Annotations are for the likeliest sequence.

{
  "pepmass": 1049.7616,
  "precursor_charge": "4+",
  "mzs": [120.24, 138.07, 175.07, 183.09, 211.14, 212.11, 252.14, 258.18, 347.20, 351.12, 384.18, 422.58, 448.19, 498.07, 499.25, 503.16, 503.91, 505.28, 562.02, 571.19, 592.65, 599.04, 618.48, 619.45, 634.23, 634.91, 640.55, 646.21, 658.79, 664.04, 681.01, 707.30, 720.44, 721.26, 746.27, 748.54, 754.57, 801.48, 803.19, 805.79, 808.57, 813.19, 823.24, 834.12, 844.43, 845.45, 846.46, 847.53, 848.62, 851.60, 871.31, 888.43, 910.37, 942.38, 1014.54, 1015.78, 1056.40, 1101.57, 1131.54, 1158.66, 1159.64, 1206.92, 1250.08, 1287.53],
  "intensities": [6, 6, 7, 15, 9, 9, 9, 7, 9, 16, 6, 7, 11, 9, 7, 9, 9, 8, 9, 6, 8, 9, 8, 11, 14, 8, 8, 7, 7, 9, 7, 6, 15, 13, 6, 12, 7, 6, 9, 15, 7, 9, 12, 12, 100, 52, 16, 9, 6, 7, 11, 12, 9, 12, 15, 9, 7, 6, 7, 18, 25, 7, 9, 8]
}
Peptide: none found
Measured neutral mass: 4195.017 Da

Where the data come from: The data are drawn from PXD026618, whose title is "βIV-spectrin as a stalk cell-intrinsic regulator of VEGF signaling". The sample derives from Mus musculus. Sample conditions: material: endothelial cells. Data were collected on Orbitrap Fusion Lumos. The fragment scans are low resolution (about ±0.5 m/z).